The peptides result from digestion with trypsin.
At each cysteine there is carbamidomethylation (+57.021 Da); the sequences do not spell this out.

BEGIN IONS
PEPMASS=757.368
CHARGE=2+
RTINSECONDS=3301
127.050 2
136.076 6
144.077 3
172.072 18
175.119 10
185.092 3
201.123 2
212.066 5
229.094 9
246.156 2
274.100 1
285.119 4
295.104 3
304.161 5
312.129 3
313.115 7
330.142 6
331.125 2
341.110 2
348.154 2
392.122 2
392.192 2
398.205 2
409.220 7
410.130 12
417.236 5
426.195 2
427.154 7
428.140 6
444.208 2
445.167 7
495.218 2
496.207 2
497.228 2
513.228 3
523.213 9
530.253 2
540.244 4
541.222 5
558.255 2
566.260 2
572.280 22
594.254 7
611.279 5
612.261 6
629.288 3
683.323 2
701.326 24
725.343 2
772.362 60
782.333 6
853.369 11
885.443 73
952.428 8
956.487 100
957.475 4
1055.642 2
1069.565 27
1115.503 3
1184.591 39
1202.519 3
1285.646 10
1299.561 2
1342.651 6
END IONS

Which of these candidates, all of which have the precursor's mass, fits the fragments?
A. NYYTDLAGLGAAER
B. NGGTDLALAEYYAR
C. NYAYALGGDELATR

Answer: B

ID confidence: high
Fragment annotation: imm(Y) = 136.076 | a2 = 144.077 | b2 = 172.072 | y1 = 175.119 | b3-NH3 = 212.066 | b3 = 229.094 | y2 = 246.156 | b4-H2O = 312.129 | b4-NH3 = 313.115 | b4 = 330.142 | internal-GGTD = 331.125 | y3-NH3 = 392.192 | y3 = 409.220 | b5-H2O = 427.154 | b5-NH3 = 428.140 | b5 = 445.167 | a6 = 530.253 | b6-H2O = 540.244 | b6-NH3 = 541.222 | b6 = 558.255 | y4 = 572.280 | b7-H2O = 611.279 | b7-NH3 = 612.261 | b7 = 629.288 | y5-H2O = 683.323 | y5 = 701.326 | b8-NH3 = 725.343 | y6 = 772.362 | y7 = 885.443 | y8 = 956.487 | y9 = 1069.565 | y10 = 1184.591 | y11 = 1285.646 | y12 = 1342.651